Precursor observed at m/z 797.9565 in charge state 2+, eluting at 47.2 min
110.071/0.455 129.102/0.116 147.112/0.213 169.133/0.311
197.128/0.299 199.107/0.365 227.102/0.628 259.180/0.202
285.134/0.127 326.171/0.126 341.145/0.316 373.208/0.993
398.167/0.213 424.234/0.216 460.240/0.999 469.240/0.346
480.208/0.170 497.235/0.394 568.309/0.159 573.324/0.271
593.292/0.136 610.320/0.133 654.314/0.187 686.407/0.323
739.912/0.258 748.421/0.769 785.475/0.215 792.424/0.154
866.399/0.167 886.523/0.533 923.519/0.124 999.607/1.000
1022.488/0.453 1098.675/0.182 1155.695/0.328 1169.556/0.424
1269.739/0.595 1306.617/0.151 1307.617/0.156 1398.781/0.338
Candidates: {"VPENGVLTVLISPEK": "99%"}
Modifications: none | Share of listed intensity explained: 78% | Bonds covered: 13 of 14 | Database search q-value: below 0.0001 | Observed mass: 1593.898 Da | Stretches of unproven order: P13-E14
Peak identities: 999.607 = y(9); 460.240 = y(4); 373.208 = y(3); 748.421 = y(14)^2; 227.102 = internal PE; 1269.739 = y(12); 886.523 = y(8); 497.235 = b(5); 199.107 = internal PE-CO; 469.240 = a(5); 1398.781 = y(13); 1155.695 = y(11); 686.407 = y(6); 341.145 = internal PEN; 169.133 = a(2); 197.128 = b(2); 573.324 = y(5); 739.912 = y(14)-NH3^2; 785.475 = y(7); 398.167 = internal PENG; 147.112 = y(1); 1098.675 = y(10); 480.208 = b(5)-NH3; 792.424 = b(8)-H2O; 610.320 = internal PENGVL; 326.171 = b(3); 129.102 = y(1)-H2O

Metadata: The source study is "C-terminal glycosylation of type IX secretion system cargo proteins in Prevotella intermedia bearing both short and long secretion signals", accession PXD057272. Species of origin: Prevotella intermedia ATCC 25611 = DSM 20706. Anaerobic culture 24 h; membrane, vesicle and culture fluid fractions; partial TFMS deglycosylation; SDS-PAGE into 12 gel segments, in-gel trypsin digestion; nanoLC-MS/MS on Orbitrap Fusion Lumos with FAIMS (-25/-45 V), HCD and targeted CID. Sample details: strain: ATCC 25611; medium: brain-heart infusion and tryptic soy broth with hemin, vitamin K and cysteine; time: 24 h growth. The proteins were cleaved with trypsin. Note that the instrument was Orbitrap Fusion Lumos.